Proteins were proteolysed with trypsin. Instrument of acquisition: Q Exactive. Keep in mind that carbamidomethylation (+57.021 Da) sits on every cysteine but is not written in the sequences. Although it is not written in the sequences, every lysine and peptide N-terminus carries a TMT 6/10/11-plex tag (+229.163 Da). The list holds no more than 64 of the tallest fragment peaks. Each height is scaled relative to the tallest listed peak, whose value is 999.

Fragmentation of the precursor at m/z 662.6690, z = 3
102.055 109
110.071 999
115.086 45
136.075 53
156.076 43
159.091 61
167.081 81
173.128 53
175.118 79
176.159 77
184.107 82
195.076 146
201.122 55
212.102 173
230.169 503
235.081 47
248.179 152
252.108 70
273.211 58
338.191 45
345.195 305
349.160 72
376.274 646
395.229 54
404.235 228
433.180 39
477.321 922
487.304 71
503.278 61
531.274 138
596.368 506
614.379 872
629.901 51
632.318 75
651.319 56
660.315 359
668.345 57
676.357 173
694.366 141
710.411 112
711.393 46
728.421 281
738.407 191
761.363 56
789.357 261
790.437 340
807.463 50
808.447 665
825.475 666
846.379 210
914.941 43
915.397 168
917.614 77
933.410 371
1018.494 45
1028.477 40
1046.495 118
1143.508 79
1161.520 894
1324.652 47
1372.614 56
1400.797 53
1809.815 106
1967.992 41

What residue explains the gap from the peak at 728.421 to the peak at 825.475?
gap=97.054; residue=proline (P); residue mass=97.053

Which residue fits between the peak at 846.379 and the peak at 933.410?
Measured gap 87.031 versus residue mass 87.032: a match to serine (S).

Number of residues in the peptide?
13 amino acid residues.

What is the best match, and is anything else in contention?
1. DWEEGSLDPNHTK [confident]

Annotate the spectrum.
immonium E at 102.055 | immonium H at 110.071 | immonium W at 159.091 | int SL-CO at 173.128 | int PN-CO at 184.107 | int SL at 201.122 | int PN at 212.102 | cleaved tag at 230.169 | int NH at 252.108 | b1 at 345.195 | int PNH at 349.160 | y1 at 376.274 | y5-H2O²⁺ at 404.235 | y2 at 477.321 | a2 at 503.278 | b2 at 531.274 | y3-H2O at 596.368 | y3 at 614.379 | a3 at 632.318 | b3 at 660.315 | y4-H2O at 710.411 | y4-NH3 at 711.393 | y4 at 728.421 | a4 at 761.363 | b4 at 789.357 | y5-H2O at 807.463 | y5-NH3 at 808.447 | y5 at 825.475 | b5 at 846.379 | b6-H2O at 915.397 | b6 at 933.410 | a7 at 1018.494 | b7-H2O at 1028.477 | b7 at 1046.495 | b8-H2O at 1143.508 | b8 at 1161.520 | b10 at 1372.614

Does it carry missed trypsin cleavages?
None present.

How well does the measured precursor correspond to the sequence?
Using the theoretical m/z of 662.6705, one obtains an error of -2.2 ppm.

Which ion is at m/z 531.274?
The signal at m/z 531.274 corresponds to b2, namely the first 2 residues (DW), charge 1+.